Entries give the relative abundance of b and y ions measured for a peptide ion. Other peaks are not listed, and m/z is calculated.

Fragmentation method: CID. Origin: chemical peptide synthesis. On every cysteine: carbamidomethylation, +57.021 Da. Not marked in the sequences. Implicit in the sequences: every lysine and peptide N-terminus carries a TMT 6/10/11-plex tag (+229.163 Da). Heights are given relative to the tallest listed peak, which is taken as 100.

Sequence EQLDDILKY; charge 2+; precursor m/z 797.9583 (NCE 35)
    359.213,12% [b1]
    487.271,15% [b2]
    539.339,21% [y2]
    600.355,9% [b3]
    618.855,2% [y8²⁺]
    652.423,16% [y3]
    707.421,100% [b8²⁺]
    715.382,58% [b4]
    765.507,61% [y4]
    830.409,73% [b5]
    880.534,48% [y5]
    943.493,17% [b6]
    995.561,16% [y6]
    1056.578,17% [b7]
    1108.645,11% [y7]
    1236.704,9% [y8]

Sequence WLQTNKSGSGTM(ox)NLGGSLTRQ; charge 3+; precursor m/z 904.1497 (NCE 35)
    615.374,1% [b6²⁺]
    718.384,1% [y7]
    730.917,1% [b9²⁺]
    883.469,100% [b12²⁺]
    1148.100,1% [y20²⁺]

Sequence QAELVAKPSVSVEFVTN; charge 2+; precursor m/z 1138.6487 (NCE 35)
    358.229,3% [b1]
    429.266,3% [b2]
    558.308,11% [b3]
    671.393,11% [b4]
    691.924,4% [b9²⁺]
    718.403,1% [y11²⁺]
    741.458,15% [b10²⁺]
    770.461,19% [b5]
    784.974,14% [b11²⁺]
    834.508,14% [b12²⁺]
    841.498,14% [b6]
    859.998,1% [y14²⁺]
    899.030,68% [b13²⁺]
    972.564,84% [b14²⁺]
    1022.098,100% [b15²⁺]
    1072.622,42% [b16²⁺]
    1078.542,14% [y10]
    1198.756,70% [b7]
    1382.841,1% [b9]
    1435.799,5% [y11]
    1481.909,6% [b10]
    1506.837,6% [y12]
    1568.941,1% [b11]
    1605.905,2% [y13]
    1668.010,2% [b12]
    1718.989,1% [y14]
    1797.052,2% [b13]

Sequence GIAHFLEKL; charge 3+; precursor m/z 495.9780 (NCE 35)
    304.690,92% [b4²⁺]
    378.224,100% [b5²⁺]
    400.276,3% [b2]
    434.766,27% [b6²⁺]
    439.781,8% [y5²⁺]
    471.313,42% [b3]
    489.360,25% [y2]
    499.287,6% [b7²⁺]
    508.311,2% [y6²⁺]
    600.371,9% [y8²⁺]
    608.372,52% [b4]
    618.402,62% [y3]
    731.486,52% [y4]
    755.440,2% [b5]
    878.555,14% [y5]

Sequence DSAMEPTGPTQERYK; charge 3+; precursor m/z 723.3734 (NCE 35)
    345.197,9% [b1]
    348.224,6% [y3²⁺]
    376.276,6% [y1]
    432.229,5% [b2]
    503.266,9% [b3]
    539.339,10% [y2]
    575.825,6% [y7²⁺]
    604.335,9% [y8²⁺]
    634.307,16% [b4]
    654.859,3% [y9²⁺]
    695.440,6% [y3]
    703.385,100% [y10²⁺]
    763.349,50% [b5]
    767.907,7% [y11²⁺]
    815.391,6% [b13²⁺]
    824.483,2% [y4]
    833.427,13% [y12²⁺]
    860.402,2% [b6]
    868.946,11% [y13²⁺]
    896.922,3% [b14²⁺]
    912.462,36% [y14²⁺]
    952.541,1% [y5]
    961.450,8% [b7]
    1018.471,6% [b8]
    1150.642,2% [y7]
    1207.663,2% [y8]
    1405.764,5% [y10]
    1473.673,2% [b12]

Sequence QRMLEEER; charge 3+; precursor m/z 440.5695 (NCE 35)
    175.119,16% [y1]
    257.669,10% [b2²⁺]
    304.162,44% [y2]
    323.189,3% [b3²⁺]
    358.229,4% [b1]
    379.731,5% [b4²⁺]
    403.689,3% [y6²⁺]
    433.204,7% [y3]
    444.252,11% [b5²⁺]
    481.740,1% [y7²⁺]
    508.773,100% [b6²⁺]
    562.247,11% [y4]
    573.295,50% [b7²⁺]
    675.331,7% [y5]
    806.371,4% [y6]

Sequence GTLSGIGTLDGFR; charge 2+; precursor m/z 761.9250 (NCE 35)
    287.192,5% [b1]
    322.187,8% [y2]
    379.209,85% [y3]
    388.239,8% [b2]
    494.236,3% [y4]
    501.323,12% [b3]
    568.309,5% [y11²⁺]
    588.355,10% [b4]
    607.320,3% [y5]
    618.833,3% [y12²⁺]
    645.377,40% [b5]
    708.367,3% [y6]
    765.389,2% [y7]
    815.482,6% [b7]
    878.473,10% [y8]
    916.530,10% [b8]
    935.495,8% [y9]
    1022.527,13% [y10]
    1029.614,8% [b9]
    1135.611,5% [y11]
    1144.641,100% [b10]
    1201.663,5% [b11]
    1236.658,3% [y12]
    1348.731,6% [b12]

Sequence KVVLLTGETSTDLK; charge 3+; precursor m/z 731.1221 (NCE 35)
    294.218,3% [b1²⁺]
    343.752,18% [b2²⁺]
    376.276,38% [y1]
    393.286,37% [b3²⁺]
    447.261,2% [y6²⁺]
    449.828,46% [b4²⁺]
    489.360,57% [y2]
    506.370,45% [b5²⁺]
    556.894,62% [b6²⁺]
    585.405,29% [b7²⁺]
    587.428,8% [b1]
    590.817,9% [y9²⁺]
    604.387,27% [y3]
    647.359,3% [y10²⁺]
    649.926,68% [b8²⁺]
    686.497,13% [b2]
    700.450,100% [b9²⁺]
    703.901,19% [y11²⁺]
    705.434,41% [y4]
    743.966,13% [b10²⁺]
    753.435,2% [y12²⁺]
    785.565,29% [b3]
    792.466,45% [y5]
    794.490,11% [b11²⁺]
    802.969,6% [y13²⁺]
    852.003,93% [b12²⁺]
    893.514,39% [y6]
    898.649,14% [b4]
    908.545,24% [b13²⁺]
    1011.733,15% [b5]
    1022.557,14% [y7]
    1079.578,21% [y8]
    1112.781,5% [b6]
    1169.802,2% [b7]
    1180.626,17% [y9]
    1293.710,4% [y10]
    1298.845,5% [b8]
    1406.794,3% [y11]

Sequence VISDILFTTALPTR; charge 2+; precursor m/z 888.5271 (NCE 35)
    329.239,24% [b1]
    373.219,9% [y3]
    442.323,19% [b2]
    486.303,6% [y4]
    529.355,9% [b3]
    557.341,6% [y5]
    644.382,100% [b4]
    658.388,10% [y6]
    757.466,38% [b5]
    759.436,20% [y7]
    870.550,31% [b6]
    906.504,34% [y8]
    1017.618,22% [b7]
    1019.588,49% [y9]
    1118.666,9% [b8]
    1132.672,97% [y10]
    1219.714,2% [b9]
    1247.699,22% [y11]
    1290.751,10% [b10]
    1334.731,66% [y12]
    1403.835,17% [b11]
    1447.816,81% [y13]
    1601.935,3% [b13]

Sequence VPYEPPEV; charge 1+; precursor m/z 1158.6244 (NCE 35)
    329.239,4% [b1]
    344.182,2% [y3]
    441.234,33% [y4]
    570.277,2% [y5]
    589.355,8% [b3]
    718.397,100% [b4]
    815.450,5% [b5]
    830.393,47% [y7]
    1041.545,10% [b7]